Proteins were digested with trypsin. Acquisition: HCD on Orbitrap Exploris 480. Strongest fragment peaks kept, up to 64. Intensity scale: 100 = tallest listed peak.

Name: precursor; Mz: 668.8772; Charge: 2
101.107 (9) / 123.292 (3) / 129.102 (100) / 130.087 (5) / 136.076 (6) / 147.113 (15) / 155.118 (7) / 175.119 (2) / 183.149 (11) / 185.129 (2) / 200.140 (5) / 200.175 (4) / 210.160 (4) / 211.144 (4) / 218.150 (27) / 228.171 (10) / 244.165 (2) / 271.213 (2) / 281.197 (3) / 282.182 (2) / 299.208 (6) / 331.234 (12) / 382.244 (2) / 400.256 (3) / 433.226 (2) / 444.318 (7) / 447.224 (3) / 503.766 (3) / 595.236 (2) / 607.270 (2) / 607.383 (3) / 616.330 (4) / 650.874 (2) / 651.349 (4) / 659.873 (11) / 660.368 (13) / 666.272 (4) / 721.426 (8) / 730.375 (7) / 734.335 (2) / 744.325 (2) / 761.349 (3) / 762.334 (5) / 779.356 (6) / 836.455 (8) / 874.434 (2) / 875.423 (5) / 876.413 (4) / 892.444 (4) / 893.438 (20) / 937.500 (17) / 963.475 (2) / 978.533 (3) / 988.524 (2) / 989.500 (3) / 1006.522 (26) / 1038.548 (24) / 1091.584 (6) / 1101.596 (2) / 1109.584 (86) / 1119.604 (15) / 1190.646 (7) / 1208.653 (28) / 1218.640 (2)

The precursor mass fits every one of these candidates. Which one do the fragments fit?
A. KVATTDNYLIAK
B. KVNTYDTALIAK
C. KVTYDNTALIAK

KVATTDNYLIAK, choice A.

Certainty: 99%
What each peak is: {"147.11": "y1", "218.15": "y2", "331.23": "y3", "444.32": "y4", "607.38": "y5", "721.43": "y6", "836.46": "y7", "937.50": "y8", "1038.55": "y9", "1109.58": "y10", "1208.65": "y11", "228.17": "b2", "299.21": "b3", "400.26": "b4", "616.33": "b6", "730.38": "b7", "893.44": "b8", "447.22": "b8 2+", "1006.52": "b9", "503.77": "b9 2+", "1119.60": "b10", "1190.65": "b11", "129.10": "y1-H2O", "130.09": "y1-NH3", "200.14": "y2-H2O", "1091.58": "y10-H2O", "210.16": "b2-H2O", "211.14": "b2-NH3", "281.20": "b3-H2O", "282.18": "b3-NH3", "382.24": "b4-H2O", "875.42": "b8-H2O", "876.41": "b8-NH3", "989.50": "b9-NH3", "1101.60": "b10-H2O", "101.11": "a1", "200.18": "a2", "271.21": "a3", "978.53": "a9", "659.87": "prec-H2O 2+", "660.37": "prec-NH3 2+", "185.13": "internal IA", "136.08": "imm(Y)"}